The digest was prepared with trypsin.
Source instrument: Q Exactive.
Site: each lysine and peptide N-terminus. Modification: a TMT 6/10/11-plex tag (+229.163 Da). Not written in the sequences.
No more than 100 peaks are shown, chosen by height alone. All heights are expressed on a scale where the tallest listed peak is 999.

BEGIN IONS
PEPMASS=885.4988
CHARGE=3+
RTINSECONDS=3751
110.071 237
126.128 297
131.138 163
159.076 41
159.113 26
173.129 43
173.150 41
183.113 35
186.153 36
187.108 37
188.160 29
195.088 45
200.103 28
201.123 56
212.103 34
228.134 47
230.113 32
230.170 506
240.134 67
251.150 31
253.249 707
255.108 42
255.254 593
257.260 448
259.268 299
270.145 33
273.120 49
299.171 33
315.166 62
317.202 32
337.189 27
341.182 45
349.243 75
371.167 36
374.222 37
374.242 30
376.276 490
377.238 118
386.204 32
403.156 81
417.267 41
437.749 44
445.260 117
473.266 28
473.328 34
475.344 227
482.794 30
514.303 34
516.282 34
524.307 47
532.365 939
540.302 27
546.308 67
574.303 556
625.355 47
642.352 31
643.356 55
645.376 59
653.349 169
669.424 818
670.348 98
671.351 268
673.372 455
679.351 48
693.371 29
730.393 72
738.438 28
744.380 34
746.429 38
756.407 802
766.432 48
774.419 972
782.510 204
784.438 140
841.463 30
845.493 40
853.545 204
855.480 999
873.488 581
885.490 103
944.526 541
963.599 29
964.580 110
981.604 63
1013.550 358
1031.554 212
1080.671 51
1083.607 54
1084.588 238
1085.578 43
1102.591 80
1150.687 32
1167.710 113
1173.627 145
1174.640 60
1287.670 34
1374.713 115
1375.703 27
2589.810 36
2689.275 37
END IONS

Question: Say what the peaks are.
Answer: y1 376.276, y2 475.344, y3 532.365, y4 669.424, y5 782.510, y6 853.545, y7 981.604, y8 1080.671, y9 1167.710, b1 317.202, b2 374.222, b3 445.260, b4 574.303, b5 673.372, b6 774.419, b7 873.488, b8 944.526, b9 1031.554, b10 1102.591, b11 1173.627, b12 1287.670, b13 1374.713, y7-NH3 964.580, y7-NH3²⁺ 482.794, y9-NH3 1150.687, b6-H2O 756.407, b7-H2O 855.480, b9-H2O 1013.550, b10-H2O 1084.588, a3 417.267, a4 546.308, a5 645.376, a6 746.429, a7 845.493, internal AS 159.076, internal SV-CO 159.113, internal VT-CO 173.129, internal VT-H2O 183.113, internal SV 187.108, internal HG 195.088, internal QA 200.103, internal VT 201.123, internal ASA-H2O 212.103, internal VQ 228.134, internal ASA 230.113, internal LH 251.150, internal ANS-H2O 255.108, internal ANS 273.120, internal VQA 299.171, internal NSL 315.166, internal ANSL 386.204, H immonium 110.071, intact tag 230.170, reporter ion 126.128, reporter ion 131.138, b11 M+1 1174.640

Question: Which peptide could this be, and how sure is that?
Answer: SGAEVTVASAANSLSVQALHGVK [confident]

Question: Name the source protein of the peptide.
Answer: Protein DJ-1 B (KIW84_056706, A0A9D4X3Y5, Pisum sativum), residues 74 to 96.